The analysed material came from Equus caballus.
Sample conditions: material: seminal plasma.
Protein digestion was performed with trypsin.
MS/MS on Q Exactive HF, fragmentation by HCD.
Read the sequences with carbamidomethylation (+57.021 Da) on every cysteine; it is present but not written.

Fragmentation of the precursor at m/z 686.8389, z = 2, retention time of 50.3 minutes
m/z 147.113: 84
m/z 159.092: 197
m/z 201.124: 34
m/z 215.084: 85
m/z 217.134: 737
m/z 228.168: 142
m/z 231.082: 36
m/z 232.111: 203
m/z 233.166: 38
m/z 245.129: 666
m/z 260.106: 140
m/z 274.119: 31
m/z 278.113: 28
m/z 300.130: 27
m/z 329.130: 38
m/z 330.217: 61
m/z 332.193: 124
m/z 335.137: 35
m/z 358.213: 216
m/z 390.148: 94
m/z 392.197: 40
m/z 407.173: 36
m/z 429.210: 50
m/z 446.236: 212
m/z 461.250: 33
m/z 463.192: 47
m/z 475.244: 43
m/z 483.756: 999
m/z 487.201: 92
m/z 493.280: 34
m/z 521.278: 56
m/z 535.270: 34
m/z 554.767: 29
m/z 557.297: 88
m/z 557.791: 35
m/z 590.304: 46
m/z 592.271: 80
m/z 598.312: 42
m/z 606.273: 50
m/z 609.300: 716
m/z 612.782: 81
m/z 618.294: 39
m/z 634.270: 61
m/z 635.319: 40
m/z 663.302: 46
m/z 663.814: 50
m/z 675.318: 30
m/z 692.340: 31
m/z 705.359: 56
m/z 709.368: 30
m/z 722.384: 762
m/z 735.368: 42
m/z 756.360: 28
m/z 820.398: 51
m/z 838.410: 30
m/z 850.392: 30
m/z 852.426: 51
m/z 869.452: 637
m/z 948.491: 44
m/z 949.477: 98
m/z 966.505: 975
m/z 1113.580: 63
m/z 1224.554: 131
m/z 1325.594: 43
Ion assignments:
  147.113 y1
  217.134 internal-FP-28
  232.111 a2
  245.129 internal-FP
  260.106 b2
  278.113 internal-YN
  300.130 internal-NGQ
  332.193 y3
  335.137 internal-YNG
  358.213 internal-PFI
  392.197 internal-FPF
  407.173 b3
  429.210 y4-17
  446.236 y4
  463.192 internal-YNGQ
  475.244 y8-17(2+)
  483.756 y8(2+)
  521.278 internal-PFIY
  592.271 y5-17
  598.312 y10-17(2+)
  609.300 y5
  635.319 internal-PFIYN
  692.340 internal-PFIYNG
  705.359 y6-17
  722.384 y6
  852.426 y7-17
  869.452 y7
  949.477 y8-17
  966.505 y8
  1113.580 y9
Best candidate: CVFPFIYNGQK
Match confidence: 99%
Matched intensity: 79%
Cleavages seen: 8 of 10
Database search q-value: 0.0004
Neutral mass: 1371.663 Da
Order taken from the database: C1-V2, G9-Q10
Likely interfering peptide: ISWCSVTPNYDHHGAWK (3+), giving b2 201.124, y4 461.250, b5 634.270, y6 735.368, y7 850.392, y10 1224.554